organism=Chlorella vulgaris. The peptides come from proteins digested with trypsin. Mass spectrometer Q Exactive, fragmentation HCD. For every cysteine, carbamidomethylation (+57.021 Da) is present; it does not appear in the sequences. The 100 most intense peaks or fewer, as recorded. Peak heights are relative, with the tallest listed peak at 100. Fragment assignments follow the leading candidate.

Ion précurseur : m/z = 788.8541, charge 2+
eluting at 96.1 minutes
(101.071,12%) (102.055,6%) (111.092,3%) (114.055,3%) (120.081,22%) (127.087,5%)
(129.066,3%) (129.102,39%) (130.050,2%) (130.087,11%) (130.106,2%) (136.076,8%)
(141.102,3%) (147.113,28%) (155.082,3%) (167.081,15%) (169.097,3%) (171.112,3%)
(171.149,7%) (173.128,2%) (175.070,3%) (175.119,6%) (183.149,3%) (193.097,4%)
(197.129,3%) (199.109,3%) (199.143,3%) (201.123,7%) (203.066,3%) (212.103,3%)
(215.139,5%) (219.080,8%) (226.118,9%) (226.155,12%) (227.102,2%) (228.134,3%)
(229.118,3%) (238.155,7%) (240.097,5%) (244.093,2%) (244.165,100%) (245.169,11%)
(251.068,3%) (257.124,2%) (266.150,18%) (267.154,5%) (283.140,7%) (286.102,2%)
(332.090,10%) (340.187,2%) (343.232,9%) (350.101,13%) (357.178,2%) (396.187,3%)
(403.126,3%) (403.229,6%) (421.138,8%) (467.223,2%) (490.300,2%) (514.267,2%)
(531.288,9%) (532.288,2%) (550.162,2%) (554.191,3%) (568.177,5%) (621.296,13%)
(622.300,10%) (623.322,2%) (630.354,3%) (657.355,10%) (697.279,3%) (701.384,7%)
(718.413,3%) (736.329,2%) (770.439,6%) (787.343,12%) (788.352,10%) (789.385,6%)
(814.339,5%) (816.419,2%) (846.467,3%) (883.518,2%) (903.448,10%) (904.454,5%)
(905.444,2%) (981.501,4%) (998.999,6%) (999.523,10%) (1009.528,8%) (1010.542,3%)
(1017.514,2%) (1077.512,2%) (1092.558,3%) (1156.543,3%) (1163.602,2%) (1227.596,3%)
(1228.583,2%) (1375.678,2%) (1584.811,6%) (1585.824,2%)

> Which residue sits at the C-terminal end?
That is lysine (K).

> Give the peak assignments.
147.113: y1+ | 244.165: y2+ | 343.232: y3+ | 490.300: y4+ | 718.413: y6+ | 846.467: y7+ | 1009.528: y8+ | 1227.596: y10+ | 203.066: b2+ | 350.101: b3+ | 421.138: b4+ | 568.177: b5+ | 129.102: y1-H2O+ | 130.087: y1-NH3+ | 226.155: y2-H2O+ | 701.384: y6-NH3+ | 1163.602: y10-CH4SO+ | 286.102: b3-CH4SO+ | 332.090: b3-H2O+ | 403.126: b4-H2O+ | 550.162: b5-H2O+ | 175.070: a2+ | 357.178: int(QDL) | 554.191: int(M(+15.99)YQD) | 101.071: imm Q | 120.081: imm F | 136.076: imm Y | 130.106: y1-H2O+ iso1 | 245.169: y2+ iso1

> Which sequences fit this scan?
* DSM(+15.99)AM(+15.99)YQDLFVPK (confidence 0.99)

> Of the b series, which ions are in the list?
b2, b3, b4 and b5.

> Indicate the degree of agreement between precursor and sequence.
Theory gives m/z 788.8547; the error is then -0.8 ppm.

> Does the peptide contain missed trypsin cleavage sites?
No missed cleavages.

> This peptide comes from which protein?
inorganic diphosphatase (D9Q98_010018, A0A9D4TFU7), residues 173 to 185.